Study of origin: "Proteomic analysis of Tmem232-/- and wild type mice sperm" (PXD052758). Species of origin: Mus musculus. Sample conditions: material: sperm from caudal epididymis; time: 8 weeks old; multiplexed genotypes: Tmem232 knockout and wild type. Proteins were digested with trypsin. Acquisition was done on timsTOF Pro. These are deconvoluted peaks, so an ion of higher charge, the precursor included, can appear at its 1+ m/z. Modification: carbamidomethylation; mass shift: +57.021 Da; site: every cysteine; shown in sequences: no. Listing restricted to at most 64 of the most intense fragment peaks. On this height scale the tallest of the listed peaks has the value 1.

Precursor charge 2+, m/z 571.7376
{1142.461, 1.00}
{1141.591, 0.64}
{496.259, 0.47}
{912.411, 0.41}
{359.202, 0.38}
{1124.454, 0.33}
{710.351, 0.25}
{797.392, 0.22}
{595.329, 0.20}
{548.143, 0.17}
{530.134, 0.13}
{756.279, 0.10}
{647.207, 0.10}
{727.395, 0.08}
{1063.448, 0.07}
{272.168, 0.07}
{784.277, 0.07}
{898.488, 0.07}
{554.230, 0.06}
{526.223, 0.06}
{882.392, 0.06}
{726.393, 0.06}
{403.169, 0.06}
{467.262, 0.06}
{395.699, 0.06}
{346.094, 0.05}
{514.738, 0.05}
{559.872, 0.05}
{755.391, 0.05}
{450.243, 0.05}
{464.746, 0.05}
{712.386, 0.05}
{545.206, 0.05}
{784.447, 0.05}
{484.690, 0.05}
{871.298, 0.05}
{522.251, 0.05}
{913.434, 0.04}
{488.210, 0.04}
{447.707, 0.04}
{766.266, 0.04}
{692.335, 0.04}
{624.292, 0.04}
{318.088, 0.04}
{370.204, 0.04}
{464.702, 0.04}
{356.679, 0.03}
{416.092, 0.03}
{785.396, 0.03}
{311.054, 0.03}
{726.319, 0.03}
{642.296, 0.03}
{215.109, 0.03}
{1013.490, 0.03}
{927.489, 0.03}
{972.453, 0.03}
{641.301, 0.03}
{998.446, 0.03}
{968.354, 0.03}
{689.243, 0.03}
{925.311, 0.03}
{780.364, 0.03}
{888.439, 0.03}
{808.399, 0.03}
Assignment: DDDSDVHSPR
Match probability: 99%
Next best: none
Molecular formula: C44H67N15O21
Precursor error: -2.6 ppm
Neutral mass: 1141.461 Da
Order taken from the database: none
Matched peaks: 272.168 [y2]; 359.202 [y3]; 496.259 [y4]; 595.329 [y5]; 710.351 [y6]; 797.392 [y7]; 912.411 [y8]; 346.094 [b3]; 548.143 [b5]; 647.207 [b6]; 784.277 [b7]; 871.298 [b8]; 968.354 [b9]; 484.690 [b9 2+]; 692.335 [y6-H2O]; 780.364 [y7-NH3]; 447.707 [y8-H2O 2+]; 530.134 [b5-H2O]; 766.266 [b7-H2O]; 318.088 [a3]; 756.279 [a7]; 1142.461 [precursor]